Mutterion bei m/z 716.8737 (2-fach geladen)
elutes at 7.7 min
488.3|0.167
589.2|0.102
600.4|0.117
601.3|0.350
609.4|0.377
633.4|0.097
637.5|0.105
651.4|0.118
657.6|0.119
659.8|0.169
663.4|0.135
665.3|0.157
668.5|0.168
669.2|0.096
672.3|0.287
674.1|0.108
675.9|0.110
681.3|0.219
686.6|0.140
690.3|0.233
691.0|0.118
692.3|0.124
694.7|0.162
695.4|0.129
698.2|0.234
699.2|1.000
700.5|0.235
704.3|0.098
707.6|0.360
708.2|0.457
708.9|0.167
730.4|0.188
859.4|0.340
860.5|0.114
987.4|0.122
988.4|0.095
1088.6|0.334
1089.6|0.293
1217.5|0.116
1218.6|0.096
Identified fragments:
  488.3 y4
  601.3 y5 +L
  730.4 y6 +E
  859.4 y7 +E
  987.4 y8 +Q
  1088.6 y9 +T
  1217.5 y10 +E
  609.4 y10^2
  708.2 precursor-H2O^2
  860.5 y7 isotope
  988.4 y8 isotope
  1089.6 y9 isotope
  1218.6 y10 isotope
Sequence: SKETQEELNKAR
P(correct): 99%
Precursor error: +0.8 ppm
Bonds covered: 7 of 11
From protein: Golgin subfamily A member 5 (Golga5, Q9QYE6)
Protein's organism: Mus musculus

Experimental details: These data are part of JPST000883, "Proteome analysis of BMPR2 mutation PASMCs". Sample species: Mus musculus. Conditions of this sample: material: pulmonary artery smooth muscle cells; genotype: BMPR2 mutant, PERK conditional knockout; treatment: hypoxia. The proteins underwent trypsin digestion. Recorded on Orbitrap Fusion ETD. Fragment tolerance: 0.5 m/z.